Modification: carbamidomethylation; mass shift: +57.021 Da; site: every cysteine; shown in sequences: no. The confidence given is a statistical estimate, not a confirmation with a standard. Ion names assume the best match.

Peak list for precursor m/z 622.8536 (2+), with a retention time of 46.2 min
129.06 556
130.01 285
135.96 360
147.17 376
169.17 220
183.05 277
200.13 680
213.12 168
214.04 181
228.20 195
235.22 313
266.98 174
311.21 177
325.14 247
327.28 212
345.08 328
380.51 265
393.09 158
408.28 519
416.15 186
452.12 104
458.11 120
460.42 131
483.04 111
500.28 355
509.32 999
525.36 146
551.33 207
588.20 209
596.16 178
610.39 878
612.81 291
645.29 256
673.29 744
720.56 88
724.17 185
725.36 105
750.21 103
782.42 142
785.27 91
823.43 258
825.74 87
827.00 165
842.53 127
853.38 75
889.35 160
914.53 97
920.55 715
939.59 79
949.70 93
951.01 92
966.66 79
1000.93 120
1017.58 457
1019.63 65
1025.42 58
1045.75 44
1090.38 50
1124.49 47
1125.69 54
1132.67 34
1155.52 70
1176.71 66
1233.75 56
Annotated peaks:
147.17	y1 +K
345.08	y3 +PT
416.15	y4 +A
610.39	y6 +PP
823.43	y8 +VN
920.55	y9 +P
1017.58	y10 +P
509.32	y10++
228.20	b2 +NL
325.14	b3 +P
129.06	y1-H2O
327.28	y3-H2O
200.13	a2
Possible peptides:
1. NLPPVNPPAPTK - 0.99
Modifications: none
Molecular formula: C57H93N15O16
Mass error: +0.1 ppm
Share of listed intensity explained: 42%
From protein: Copine-3 (cpne1, A0A8M2BH47)
Protein's organism: Danio rerio
Neutral mass: 1243.693 Da
Order not shown by the fragments: N1-L2, V5-N6, P10-T11

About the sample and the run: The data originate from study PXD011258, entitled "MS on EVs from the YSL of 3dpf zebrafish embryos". Organism of origin: Danio rerio. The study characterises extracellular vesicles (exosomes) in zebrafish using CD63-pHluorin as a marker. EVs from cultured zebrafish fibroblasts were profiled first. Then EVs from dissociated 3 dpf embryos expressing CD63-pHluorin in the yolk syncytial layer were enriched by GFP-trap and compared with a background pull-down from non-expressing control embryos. Proteins were digested with trypsin. Mass spectrometer: LTQ Orbitrap. Fragmentation method: HCD. Fragment tolerance: 0.5 m/z.